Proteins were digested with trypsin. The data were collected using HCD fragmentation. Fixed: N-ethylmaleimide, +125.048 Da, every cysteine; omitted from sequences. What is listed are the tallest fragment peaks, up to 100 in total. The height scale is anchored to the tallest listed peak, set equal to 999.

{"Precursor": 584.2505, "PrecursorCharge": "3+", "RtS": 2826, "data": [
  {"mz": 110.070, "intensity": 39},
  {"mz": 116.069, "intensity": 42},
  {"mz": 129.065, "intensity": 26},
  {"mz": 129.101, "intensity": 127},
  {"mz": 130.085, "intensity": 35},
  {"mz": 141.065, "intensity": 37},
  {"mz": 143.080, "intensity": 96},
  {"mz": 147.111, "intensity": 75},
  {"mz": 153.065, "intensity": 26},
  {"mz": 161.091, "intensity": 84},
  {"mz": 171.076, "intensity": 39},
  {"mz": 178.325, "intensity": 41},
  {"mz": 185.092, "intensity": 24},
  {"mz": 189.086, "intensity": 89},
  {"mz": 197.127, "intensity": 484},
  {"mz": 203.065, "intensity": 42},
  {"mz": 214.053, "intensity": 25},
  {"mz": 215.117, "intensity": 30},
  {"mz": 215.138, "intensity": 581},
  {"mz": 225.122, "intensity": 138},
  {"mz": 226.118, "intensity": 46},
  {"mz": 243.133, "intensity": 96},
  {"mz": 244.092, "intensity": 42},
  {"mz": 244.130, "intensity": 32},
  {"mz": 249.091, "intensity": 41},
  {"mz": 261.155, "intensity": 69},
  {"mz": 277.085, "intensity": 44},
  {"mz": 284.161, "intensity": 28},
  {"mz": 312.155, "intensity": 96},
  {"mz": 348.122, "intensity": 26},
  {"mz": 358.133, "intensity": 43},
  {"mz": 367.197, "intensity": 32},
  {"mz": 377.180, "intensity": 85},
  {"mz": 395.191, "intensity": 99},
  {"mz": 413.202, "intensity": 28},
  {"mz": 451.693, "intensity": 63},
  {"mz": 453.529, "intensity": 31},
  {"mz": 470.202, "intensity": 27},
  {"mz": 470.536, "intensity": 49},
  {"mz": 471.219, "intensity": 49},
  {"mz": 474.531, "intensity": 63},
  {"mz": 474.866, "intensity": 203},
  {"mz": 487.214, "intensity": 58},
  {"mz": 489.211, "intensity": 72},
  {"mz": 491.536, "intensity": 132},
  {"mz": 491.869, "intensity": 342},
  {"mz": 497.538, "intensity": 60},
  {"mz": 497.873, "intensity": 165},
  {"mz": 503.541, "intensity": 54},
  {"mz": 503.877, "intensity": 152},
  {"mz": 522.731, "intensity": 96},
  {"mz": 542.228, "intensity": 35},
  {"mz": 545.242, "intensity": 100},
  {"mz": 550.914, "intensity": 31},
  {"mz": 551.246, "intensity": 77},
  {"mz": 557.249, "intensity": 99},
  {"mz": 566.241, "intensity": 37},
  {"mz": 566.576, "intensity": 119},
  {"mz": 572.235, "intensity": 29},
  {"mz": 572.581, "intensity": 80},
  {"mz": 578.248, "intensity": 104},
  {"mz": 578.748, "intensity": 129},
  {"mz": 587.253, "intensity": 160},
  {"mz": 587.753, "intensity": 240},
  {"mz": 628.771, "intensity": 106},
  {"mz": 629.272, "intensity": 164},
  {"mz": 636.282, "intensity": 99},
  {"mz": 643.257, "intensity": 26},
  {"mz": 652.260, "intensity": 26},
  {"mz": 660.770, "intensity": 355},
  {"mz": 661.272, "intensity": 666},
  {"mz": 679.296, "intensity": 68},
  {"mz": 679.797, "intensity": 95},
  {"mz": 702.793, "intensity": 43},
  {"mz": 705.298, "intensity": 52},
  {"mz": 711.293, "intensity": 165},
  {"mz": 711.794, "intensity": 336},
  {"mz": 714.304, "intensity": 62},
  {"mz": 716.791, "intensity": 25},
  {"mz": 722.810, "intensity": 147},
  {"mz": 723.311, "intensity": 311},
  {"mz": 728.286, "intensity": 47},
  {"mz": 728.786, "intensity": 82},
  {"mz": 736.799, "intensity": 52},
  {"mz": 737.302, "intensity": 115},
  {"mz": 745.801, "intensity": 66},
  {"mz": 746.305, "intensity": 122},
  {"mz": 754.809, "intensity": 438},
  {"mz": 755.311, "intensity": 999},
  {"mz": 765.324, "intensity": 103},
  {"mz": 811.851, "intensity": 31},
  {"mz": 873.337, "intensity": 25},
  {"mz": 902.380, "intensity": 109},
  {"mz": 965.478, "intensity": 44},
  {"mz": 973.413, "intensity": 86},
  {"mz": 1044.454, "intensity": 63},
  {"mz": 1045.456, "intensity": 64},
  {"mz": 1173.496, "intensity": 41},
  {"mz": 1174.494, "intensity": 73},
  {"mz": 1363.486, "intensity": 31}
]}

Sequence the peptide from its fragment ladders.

Since the precursor at m/z 584.2505 has charge 3+, its neutral mass is 1749.730 Da.

y series read C-terminus first; origin at water plus a proton (19.018):
y1 147.111: +128.093 = K
y2 261.155: +114.044 = N
y3 489.211: +228.056 = C(+125.05)
y4 636.282: +147.071 = F
y5 765.324: +129.042 = E
y6 902.380: +137.056 = H
y7 973.413: +71.033 = A
y8 1044.454: +71.041 = A
y9 1173.496: +129.042 = E
From the last y ion up to MH+: 577.24 = a gap of unknown composition

b series, N-terminal residue first, counted from a proton (1.007):
b2 243.133: +242.126 = perhaps E + L/I, or K + N (order unknown)
b ion 578.248: +335.115 = a gap of unknown composition

The steps fix <242.126><335.115>EAAHEFCNK, where a mass stands for residues that they leave open.

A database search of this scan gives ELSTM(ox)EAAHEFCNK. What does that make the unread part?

242.126 Da is EL, whose residues add up to 242.127.
335.115 Da is STM(ox), whose residues add up to 335.115.
Whole peptide: calculated 1749.734 Da, measured 1749.730.

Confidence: 99%
Explained peaks: 215.14 -> a2 | 754.81 -> y12(2+) | 660.77 -> y10(2+) | 711.29 -> y11(2+) | 587.25 -> y9(2+) | 722.81 -> y12-CH4SO(2+) | 225.12 -> b2-H2O | 129.10 -> y1-H2O | 902.38 -> y6 | 628.77 -> y10-CH4SO(2+) | 578.25 -> b5 | 765.32 -> y5 | 636.28 -> y4 | 243.13 -> b2 | 522.73 -> y8(2+) | 312.16 -> b3-H2O | 679.80 -> y11-CH4SO(2+)+i | 973.41 -> y7 | 147.11 -> y1 | 489.21 -> y3 | 261.16 -> y2 | 679.30 -> y11-CH4SO(2+) | 745.80 -> b12(2+) | 1045.46 -> y8+i | 451.69 -> y6(2+) | 474.53 -> y11(3+) | 1044.45 -> y8 | 487.21 -> y7(2+) | 503.54 -> y12(3+) | 736.80 -> b12-H2O(2+) | 1173.50 -> y9 | 110.07 -> Imm-H | 130.09 -> y1-NH3 | 244.13 -> y2-NH3 | 413.20 -> b4-H2O | 348.12 -> int M(ox)EA | 652.26 -> y10-NH3(2+)